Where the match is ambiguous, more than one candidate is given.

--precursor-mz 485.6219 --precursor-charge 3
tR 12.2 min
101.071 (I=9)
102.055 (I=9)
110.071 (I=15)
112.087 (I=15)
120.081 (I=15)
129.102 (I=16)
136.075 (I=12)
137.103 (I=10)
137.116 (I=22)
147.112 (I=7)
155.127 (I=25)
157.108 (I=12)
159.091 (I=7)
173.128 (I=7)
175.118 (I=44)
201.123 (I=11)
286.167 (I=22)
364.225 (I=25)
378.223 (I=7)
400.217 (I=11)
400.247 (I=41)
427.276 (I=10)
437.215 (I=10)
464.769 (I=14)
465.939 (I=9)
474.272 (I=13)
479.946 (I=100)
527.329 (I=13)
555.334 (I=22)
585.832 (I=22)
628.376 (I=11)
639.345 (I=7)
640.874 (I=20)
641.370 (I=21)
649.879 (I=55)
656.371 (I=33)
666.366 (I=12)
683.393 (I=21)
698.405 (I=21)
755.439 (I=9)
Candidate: RKLEEVQQLRR, 0.99
PTMs: none
Formula: C61H111N23O18
Monoisotopic mass: 1453.8477 Da
Intensity explained: 65%
Species: Homo sapiens
Precursor neutral mass: 1453.844 Da
Stretches of unproven order: L3-E4, Q7-R10
Assignments:
  175.12 y1
  400.25 y6^2
  464.77 y7^2
  585.83 y9^2
  649.88 y10^2
  527.33 b4
  656.37 b5
  755.44 b6
  378.22 b6^2
  640.87 b10^2
  157.11 y1-18
  427.28 y3-17
  555.33 y4-17
  683.39 y5-17
  641.37 y10-17^2
  639.35 b5-17
  628.38 a5
  479.95 p-17^3
  101.07 imm. Q
  102.06 imm. E
  112.09 imm. R-17

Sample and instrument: The sample was sourced from Homo sapiens. Sample conditions: strain: HEK293; material: cells; extract: total proteome; method: SILAC labelling; fraction: 01. Digestion: trypsin. How were the ions fragmented? By HCD.